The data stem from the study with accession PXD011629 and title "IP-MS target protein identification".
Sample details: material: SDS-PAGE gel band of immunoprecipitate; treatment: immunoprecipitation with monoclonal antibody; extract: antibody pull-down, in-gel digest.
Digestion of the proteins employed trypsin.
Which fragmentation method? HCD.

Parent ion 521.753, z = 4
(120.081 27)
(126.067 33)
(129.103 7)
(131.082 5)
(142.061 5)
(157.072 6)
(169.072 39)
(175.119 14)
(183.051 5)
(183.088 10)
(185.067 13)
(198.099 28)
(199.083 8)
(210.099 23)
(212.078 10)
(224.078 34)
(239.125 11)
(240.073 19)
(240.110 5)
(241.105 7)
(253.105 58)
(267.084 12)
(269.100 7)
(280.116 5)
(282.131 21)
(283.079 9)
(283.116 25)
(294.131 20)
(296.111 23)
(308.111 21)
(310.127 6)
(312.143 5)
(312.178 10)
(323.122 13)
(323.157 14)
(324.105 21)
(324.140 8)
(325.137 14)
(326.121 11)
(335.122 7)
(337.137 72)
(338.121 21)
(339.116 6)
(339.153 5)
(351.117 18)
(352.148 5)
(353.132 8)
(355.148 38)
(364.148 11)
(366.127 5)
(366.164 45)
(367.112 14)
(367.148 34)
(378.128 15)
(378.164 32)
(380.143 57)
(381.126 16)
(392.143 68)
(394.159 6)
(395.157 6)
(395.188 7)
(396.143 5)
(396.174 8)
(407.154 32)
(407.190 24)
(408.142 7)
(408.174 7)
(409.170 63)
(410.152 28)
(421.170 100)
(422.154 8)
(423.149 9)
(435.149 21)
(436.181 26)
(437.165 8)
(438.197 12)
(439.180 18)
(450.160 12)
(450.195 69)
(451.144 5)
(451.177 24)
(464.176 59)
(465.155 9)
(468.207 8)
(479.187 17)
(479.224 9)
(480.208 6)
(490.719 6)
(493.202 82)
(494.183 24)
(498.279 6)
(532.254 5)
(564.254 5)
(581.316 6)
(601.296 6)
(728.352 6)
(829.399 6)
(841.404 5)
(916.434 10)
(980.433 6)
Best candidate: LSNTQGVVSAFSTM[+15.9949]M[+15.9949]SVHR (confidence 0.90)
Mods: oxidation on M14 and oxidation on M15 | Monoisotopic mass: 2082.9827 Da | Bonds covered: 7 of 18 | Protein's organism: Homo sapiens | Residues the ladder does not order: L1-G6, V7-A10, S12-M14, S16-V17
Peaks accounted for: y1 = 175.119; y2 = 312.178; y4 = 498.279; y5^2 = 323.157; y8 = 980.433; y8^2 = 490.719; y9^2 = 564.254; b6 = 601.296; y5-CH4SO = 581.316; y6-CH4SO = 728.352; y7-CH4SO = 829.399; y7-H2O^2 = 438.197; y8-CH4SO = 916.434; y9-CH4SO^2 = 532.254; imm. F = 120.081